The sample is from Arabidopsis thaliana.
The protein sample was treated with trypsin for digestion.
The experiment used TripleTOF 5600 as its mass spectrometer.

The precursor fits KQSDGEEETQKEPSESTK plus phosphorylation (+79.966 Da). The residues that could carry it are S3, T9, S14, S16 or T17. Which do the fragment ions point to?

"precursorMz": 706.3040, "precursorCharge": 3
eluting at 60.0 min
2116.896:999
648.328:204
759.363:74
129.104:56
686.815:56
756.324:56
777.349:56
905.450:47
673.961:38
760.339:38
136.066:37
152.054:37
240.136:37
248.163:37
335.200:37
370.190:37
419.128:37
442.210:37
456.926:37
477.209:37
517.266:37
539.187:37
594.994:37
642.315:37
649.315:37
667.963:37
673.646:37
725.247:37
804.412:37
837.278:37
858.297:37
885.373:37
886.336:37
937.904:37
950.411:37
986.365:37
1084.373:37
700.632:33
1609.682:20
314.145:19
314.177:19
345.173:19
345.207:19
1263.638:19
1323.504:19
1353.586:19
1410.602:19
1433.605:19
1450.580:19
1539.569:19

The site turns out to be S3: KQS(ph)DGEEETQKEPSESTK. Putting the modification on S3 matches b4 at 539.187 and b6 at 725.247; putting it on T9 does not. Placement on S3 fits y6 at 648.328, y7 at 777.349 and y8 at 905.450; placement on S14 does not. The ions y6 at 648.328, y7 at 777.349 and y8 at 905.450 fit S3 and not S16.

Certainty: 0.99
Peak assignments: 129.104 is y1-H2O | 240.136 is b2-NH3 | 248.163 is y2 | 314.145 is b6-H3PO4++ | 517.266 is y9++ | 539.187 is b4 | 648.328 is y6 | 673.646 is p-H3PO4+++ | 700.632 is p-NH3+++ | 725.247 is b6 | 756.324 is b7-H3PO4 | 759.363 is y7-H2O | 760.339 is y7-NH3 | 777.349 is y7 | 837.278 is b7-NH3 | 885.373 is b8-H3PO4 | 905.450 is y8 | 1084.373 is b9 | 1323.504 is b11-NH3 | 2116.896 is p